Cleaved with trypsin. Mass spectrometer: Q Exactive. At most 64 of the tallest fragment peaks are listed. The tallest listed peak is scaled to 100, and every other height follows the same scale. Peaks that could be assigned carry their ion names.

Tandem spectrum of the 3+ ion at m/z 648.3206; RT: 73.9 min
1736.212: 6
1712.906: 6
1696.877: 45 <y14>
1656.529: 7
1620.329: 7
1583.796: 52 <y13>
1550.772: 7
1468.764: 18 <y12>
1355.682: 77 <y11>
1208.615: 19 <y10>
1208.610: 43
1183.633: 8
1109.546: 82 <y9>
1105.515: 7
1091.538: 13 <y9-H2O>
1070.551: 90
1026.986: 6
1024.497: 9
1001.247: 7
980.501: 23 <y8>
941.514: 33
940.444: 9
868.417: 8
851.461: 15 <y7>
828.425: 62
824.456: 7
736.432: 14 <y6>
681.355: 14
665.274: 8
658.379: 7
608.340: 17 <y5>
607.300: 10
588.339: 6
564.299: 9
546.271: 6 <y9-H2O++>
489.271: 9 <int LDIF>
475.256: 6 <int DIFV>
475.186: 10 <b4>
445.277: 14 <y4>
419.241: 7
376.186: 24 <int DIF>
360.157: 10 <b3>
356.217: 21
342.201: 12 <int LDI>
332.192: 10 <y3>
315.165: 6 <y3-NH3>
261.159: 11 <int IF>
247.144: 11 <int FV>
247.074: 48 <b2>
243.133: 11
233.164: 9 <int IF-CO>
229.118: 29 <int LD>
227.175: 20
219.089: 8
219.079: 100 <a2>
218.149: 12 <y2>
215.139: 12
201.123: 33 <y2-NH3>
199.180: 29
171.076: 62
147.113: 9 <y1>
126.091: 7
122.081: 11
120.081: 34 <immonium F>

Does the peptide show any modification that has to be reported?
No, none to report.

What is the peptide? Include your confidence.
1. DMLDIFVEEDKYINAK (99%)

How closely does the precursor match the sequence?
Since the calculated m/z is 648.3204, the error works out to +0.3 ppm.

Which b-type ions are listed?
b2, b3 and b4.

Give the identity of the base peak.
m/z 219.079 = a2; the first 2 residues (DM), charge 1+, minus CO.

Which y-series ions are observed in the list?
y1, y2, y3, y4, y5, y6, y7, y8, y9, y10, y11, y12, y13 and y14.